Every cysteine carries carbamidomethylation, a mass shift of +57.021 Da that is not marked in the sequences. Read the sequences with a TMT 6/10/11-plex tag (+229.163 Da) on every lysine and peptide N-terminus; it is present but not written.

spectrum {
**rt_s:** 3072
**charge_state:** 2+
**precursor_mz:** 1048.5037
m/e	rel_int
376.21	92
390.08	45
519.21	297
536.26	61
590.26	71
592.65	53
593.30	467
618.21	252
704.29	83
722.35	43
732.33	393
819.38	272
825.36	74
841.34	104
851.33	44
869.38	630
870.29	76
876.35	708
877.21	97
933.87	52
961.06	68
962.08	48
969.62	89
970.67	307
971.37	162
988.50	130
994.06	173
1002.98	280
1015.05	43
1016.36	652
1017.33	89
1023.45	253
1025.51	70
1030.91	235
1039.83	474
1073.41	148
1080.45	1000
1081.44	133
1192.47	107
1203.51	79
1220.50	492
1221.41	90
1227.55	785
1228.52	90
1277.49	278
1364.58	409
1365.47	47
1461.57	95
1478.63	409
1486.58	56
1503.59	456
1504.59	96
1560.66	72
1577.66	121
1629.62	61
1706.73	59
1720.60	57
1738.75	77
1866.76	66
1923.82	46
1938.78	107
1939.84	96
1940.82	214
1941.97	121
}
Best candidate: CEVNHFGFGPEGCK, secure
Monoisotopic mass: 2095.0021 Da; Bonds covered: 13 of 13; Protein: Laminin subunit gamma-1 (LAMC1, P11047); Residues: 968-981
Interpreted peaks: 376.21 is y1, 536.26 is y2, 593.30 is y3, 722.35 is y4, 819.38 is y5, 876.35 is y6, 1023.45 is y7, 1080.45 is y8, 1227.55 is y9, 1364.58 is y10, 1478.63 is y11, 1577.66 is y12, 1706.73 is y13, 390.08 is b1, 519.21 is b2, 618.21 is b3, 732.33 is b4, 869.38 is b5, 1016.36 is b6, 1073.41 is b7, 1220.50 is b8, 1277.49 is b9, 1503.59 is b11, 1720.60 is b13, 1461.57 is y11-NH3, 851.33 is b5-H2O, 1203.51 is b8-NH3, 1486.58 is b11-NH3, 590.26 is a3, 841.34 is a5, 988.50 is a6, 1192.47 is a8, 704.29 is a4 or y4-H2O, 1039.83 is precursor-H2O^2, 870.29 is b5 isotope, 877.21 is y6 isotope, 1017.33 is b6 isotope, 1081.44 is y8 isotope, 1221.41 is b8 isotope, 1228.52 is y9 isotope, 1365.47 is y10 isotope, 1504.59 is b11 isotope

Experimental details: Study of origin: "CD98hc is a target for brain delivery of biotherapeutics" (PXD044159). The sample was obtained from Homo sapiens. The proteins were cleaved with trypsin. Fragmentation: CID; instrument: Orbitrap Fusion. Fragment tolerance: 0.5 m/z.